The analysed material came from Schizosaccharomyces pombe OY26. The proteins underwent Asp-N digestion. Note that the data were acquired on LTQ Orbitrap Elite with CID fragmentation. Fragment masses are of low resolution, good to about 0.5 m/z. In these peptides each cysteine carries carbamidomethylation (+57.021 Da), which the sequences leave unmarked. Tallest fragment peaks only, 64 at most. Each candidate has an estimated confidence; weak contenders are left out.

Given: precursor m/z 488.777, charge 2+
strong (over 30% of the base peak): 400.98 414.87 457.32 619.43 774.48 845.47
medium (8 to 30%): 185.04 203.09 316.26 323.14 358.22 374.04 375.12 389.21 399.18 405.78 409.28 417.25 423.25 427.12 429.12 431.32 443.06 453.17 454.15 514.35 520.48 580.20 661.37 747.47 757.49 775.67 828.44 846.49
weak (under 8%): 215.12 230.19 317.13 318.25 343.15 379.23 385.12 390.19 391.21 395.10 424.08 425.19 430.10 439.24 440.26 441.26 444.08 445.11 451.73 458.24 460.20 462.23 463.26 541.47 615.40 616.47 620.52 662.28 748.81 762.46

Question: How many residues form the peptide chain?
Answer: Length: 9 residues.

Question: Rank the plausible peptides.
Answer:
1. DNKVGFLAL (99%)

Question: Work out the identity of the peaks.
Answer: y2 (203.09); b2 (230.19); y3 (316.26); b3 (358.22); y8^2 (431.32); b4-18 (439.24); b4 (457.32); b4 iso1 (458.24); b5 (514.35); y5 (520.48); y6 (619.43); y6 iso1 (620.52); b6 (661.37); b6 iso1 (662.28); y7 (747.47); b7-17 (757.49); b7 (774.48); b7 iso1 (775.67); b8-17 (828.44); b8 (845.47); b8 iso1 (846.49)

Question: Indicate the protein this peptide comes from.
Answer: Protein phosphatase methylesterase 1 (ppe1, Q9P7D2), residues 97 to 105.

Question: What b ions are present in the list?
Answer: b2, b3, b4, b5, b6, b7 and b8.